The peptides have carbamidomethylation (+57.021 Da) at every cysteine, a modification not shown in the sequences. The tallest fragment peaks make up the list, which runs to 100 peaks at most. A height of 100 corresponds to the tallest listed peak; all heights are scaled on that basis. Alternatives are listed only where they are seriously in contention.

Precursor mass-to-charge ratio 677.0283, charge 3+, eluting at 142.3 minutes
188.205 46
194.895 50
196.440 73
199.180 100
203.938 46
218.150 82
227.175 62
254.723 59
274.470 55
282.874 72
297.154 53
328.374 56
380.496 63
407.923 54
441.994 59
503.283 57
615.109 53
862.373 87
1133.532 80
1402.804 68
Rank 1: ILNSLELLTGLDEDAVDAK, good, 90%
Modified residues: none | Formula: C88H149N21O33 | Monoisotopic mass: 2028.0627 Da | Mass error: +0.2 ppm | Explained intensity: 37% | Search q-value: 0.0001 | Protein's organism: Sparus aurata
Fragment ions: 199.180 is a2, 218.150 is y2, 227.175 is b2, 503.283 is y5, 862.373 is y8, 1133.532 is y11

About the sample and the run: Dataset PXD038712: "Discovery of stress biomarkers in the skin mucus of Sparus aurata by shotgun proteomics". Species: Sparus aurata. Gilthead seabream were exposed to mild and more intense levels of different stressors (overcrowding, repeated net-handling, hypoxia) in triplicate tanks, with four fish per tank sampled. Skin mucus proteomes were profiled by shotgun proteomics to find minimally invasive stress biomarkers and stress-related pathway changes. Experimental condition: material: skin mucus; treatment: hypoxia. Digestion: trypsin. MS instrument: Q Exactive.